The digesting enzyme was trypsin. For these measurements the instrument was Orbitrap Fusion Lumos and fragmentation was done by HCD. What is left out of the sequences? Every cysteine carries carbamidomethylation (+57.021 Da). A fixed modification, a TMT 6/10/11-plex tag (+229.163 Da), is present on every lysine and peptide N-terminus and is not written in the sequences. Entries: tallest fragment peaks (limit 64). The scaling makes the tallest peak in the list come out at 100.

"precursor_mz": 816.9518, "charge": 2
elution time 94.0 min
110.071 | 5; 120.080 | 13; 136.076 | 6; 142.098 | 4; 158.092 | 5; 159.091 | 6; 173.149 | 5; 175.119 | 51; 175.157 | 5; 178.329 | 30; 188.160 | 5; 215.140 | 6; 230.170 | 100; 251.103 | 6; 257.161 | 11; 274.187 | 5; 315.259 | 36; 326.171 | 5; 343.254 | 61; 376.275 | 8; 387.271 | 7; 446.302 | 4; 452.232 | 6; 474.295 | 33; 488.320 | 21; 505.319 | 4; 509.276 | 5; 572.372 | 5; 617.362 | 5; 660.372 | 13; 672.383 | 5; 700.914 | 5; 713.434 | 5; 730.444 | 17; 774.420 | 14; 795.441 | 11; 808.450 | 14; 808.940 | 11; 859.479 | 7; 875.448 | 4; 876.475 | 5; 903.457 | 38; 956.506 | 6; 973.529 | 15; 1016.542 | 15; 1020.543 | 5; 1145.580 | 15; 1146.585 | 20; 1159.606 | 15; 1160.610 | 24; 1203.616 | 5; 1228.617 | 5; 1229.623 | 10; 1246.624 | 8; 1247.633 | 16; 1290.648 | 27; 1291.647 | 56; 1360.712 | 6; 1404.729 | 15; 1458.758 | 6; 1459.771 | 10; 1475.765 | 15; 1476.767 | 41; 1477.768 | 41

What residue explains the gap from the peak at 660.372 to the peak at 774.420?
Observed difference: 114.048. Matching residue: asparagine (N). Residue mass: 114.043.

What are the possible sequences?
IMWNELETLVR, probability 0.99

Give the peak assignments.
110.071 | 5 unknown; 120.080 | 13 unknown; 136.076 | 6 unknown; 142.098 | 4 unknown; 158.092 | 5 y1-NH3; 159.091 | 6 immonium W; 173.149 | 5 unknown; 175.119 | 51 y1; 175.157 | 5 unknown; 178.329 | 30 unknown; 188.160 | 5 unknown; 215.140 | 6 TL internal; 230.170 | 100 cleaved tag; 251.103 | 6 unknown; 257.161 | 11 y2-NH3; 274.187 | 5 y2; 315.259 | 36 a1; 326.171 | 5 unknown; 343.254 | 61 b1; 376.275 | 8 unknown; 387.271 | 7 y3; 446.302 | 4 a2; 452.232 | 6 unknown; 474.295 | 33 b2; 488.320 | 21 y4; 505.319 | 4 unknown; 509.276 | 5 unknown; 572.372 | 5 unknown; 617.362 | 5 y5; 660.372 | 13 b3; 672.383 | 5 unknown; 700.914 | 5 unknown; 713.434 | 5 unknown; 730.444 | 17 y6; 774.420 | 14 b4; 795.441 | 11 unknown; 808.450 | 14 prec-NH3++; 808.940 | 11 unknown; 859.479 | 7 y7; 875.448 | 4 unknown; 876.475 | 5 unknown; 903.457 | 38 b5; 956.506 | 6 y8-NH3; 973.529 | 15 y8; 1016.542 | 15 b6; 1020.543 | 5 unknown; 1145.580 | 15 b7; 1146.585 | 20 b7 M+1; 1159.606 | 15 y9; 1160.610 | 24 unknown; 1203.616 | 5 unknown; 1228.617 | 5 b8-H2O; 1229.623 | 10 unknown; 1246.624 | 8 b8; 1247.633 | 16 unknown; 1290.648 | 27 y10; 1291.647 | 56 unknown; 1360.712 | 6 unknown; 1404.729 | 15 unknown; 1458.758 | 6 unknown; 1459.771 | 10 unknown; 1475.765 | 15 unknown; 1476.767 | 41 unknown; 1477.768 | 41 unknown

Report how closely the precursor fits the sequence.
From the calculated m/z, 816.9527, an error of -1.1 ppm follows.

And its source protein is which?
Integrator complex subunit 13 (INTS13, Q9NVM9), residues 531 to 541.

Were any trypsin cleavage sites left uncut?
Missed cleavages: none.

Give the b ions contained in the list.
b1, b2, b3, b4, b5, b6, b7 and b8.